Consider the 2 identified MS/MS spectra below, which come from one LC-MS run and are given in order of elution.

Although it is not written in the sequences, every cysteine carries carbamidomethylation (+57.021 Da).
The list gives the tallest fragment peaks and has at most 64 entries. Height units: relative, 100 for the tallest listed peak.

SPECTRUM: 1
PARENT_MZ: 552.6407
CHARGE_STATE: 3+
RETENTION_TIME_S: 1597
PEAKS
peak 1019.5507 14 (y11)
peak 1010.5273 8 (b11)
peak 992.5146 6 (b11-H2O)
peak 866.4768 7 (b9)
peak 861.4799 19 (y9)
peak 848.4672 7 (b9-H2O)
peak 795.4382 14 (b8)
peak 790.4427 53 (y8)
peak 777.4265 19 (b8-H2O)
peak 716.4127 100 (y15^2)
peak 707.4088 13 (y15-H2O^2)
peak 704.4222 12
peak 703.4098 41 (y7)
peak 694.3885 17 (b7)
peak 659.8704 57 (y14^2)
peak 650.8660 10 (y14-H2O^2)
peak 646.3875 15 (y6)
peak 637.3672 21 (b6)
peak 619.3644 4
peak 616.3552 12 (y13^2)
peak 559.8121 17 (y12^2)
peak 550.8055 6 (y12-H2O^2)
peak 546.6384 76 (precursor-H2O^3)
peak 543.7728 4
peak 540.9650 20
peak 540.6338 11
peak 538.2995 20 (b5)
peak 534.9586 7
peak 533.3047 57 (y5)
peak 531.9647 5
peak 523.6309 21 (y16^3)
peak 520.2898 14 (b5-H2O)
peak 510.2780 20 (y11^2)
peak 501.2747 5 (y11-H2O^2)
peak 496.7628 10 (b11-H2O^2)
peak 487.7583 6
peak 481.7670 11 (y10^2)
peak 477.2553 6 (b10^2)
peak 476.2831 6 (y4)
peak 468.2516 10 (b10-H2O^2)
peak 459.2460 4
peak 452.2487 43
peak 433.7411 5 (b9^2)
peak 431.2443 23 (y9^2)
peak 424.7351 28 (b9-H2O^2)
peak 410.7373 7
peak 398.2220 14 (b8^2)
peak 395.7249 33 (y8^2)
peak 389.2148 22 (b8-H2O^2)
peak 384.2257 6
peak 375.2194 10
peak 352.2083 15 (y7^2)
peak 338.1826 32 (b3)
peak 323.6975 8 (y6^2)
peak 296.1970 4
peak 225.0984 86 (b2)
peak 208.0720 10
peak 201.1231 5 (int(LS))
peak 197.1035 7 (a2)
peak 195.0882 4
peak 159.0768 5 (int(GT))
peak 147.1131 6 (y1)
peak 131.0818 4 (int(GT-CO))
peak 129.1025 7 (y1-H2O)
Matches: {"SHLSLVGTASGLGSNKK": 0.99}
Bonds covered: 14 of 16

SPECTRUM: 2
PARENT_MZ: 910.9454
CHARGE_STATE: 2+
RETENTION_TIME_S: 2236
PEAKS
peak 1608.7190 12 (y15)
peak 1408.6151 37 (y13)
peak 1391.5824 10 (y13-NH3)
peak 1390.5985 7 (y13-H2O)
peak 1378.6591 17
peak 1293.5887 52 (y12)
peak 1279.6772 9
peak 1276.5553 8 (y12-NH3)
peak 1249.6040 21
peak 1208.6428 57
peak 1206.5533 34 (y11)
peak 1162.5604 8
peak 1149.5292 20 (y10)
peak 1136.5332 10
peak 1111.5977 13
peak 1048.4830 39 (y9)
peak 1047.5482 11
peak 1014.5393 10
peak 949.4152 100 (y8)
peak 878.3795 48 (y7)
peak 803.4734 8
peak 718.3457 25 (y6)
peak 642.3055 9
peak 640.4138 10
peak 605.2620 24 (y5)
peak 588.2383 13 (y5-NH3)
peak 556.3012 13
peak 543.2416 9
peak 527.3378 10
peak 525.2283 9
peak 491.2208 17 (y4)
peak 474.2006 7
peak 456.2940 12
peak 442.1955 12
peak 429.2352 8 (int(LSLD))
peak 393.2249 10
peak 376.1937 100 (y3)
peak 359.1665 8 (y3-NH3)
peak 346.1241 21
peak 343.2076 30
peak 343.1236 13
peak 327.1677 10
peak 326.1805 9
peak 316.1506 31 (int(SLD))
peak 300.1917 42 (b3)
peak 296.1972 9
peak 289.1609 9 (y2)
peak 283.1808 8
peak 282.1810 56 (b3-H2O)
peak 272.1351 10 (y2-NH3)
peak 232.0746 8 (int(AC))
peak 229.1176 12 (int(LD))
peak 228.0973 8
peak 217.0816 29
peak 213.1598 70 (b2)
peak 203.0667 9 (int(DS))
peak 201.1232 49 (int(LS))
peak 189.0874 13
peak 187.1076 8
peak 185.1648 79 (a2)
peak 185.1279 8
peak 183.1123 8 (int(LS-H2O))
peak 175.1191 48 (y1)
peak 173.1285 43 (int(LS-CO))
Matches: {"VLSLDSGTVACLNDSNR": 0.99}
Bonds covered: 15 of 16

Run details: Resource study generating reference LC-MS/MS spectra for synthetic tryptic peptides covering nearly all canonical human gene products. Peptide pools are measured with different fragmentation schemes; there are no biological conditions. Experimental condition: run type: standard. Fragmentation by HCD. The peptides are synthetic standards.